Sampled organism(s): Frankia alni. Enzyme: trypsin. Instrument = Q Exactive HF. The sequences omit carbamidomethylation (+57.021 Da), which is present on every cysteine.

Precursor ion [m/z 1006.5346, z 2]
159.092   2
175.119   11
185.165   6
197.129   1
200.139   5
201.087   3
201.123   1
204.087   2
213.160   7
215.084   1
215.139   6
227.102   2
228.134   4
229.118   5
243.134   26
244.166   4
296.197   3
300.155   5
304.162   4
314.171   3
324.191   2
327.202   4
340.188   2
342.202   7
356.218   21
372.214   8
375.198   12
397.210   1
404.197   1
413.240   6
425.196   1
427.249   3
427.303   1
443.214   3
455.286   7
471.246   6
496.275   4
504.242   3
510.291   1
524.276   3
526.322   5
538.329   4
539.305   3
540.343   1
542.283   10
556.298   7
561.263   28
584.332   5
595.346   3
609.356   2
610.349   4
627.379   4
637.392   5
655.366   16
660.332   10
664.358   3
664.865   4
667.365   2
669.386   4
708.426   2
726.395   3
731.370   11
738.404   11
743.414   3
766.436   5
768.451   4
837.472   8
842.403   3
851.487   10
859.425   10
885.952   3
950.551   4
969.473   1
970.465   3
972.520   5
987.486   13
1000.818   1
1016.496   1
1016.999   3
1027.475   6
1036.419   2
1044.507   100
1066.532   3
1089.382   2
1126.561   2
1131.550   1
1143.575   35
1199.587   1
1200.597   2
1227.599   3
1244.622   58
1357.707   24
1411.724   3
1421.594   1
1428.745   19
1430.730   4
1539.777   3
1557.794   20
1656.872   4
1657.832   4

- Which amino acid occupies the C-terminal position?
  Arginine (R).

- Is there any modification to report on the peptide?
  No, none.

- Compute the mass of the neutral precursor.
  2011.055 Da, obtained as 2 × (m/z − 1.00728).

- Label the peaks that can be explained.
  - y1, 175.12
- y2, 304.16
- y3, 375.20
- y4, 504.24
- y5, 561.26
- y6, 660.33
- y7, 731.37
- y8, 859.43
- y9, 987.49
- y10, 1044.51
- y11, 1143.58
- y12, 1244.62
- y13, 1357.71
- y14, 1428.75
- y15, 1557.79
- b2, 243.13
- b3, 356.22
- b4, 455.29
- b5, 584.33
- b6, 655.37
- b7, 768.45
- y8-NH3, 842.40
- y9-H2O, 969.47
- y9-NH3, 970.47
- y10-NH3, 1027.48
- y12-NH3, 1227.60
- y14-NH3, 1411.72
- y15-H2O, 1539.78
- b8-H2O, 851.49
- b9-H2O, 950.55
- a2, 215.14
- internal LV-CO, 185.17
- internal EA, 201.09
- internal TV, 201.12
- internal LV, 213.16
- internal AVG, 228.13
- internal VE, 229.12
- internal VEA, 300.16
- internal EAL, 314.17
- internal ELV-H2O, 324.19
- internal ELV, 342.20
- internal LVEA, 413.24
- internal ELVE, 471.25

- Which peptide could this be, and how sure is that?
  IELVEALTVGQQAVGEAER
Assignment confidence: almost certain
Other candidates: none found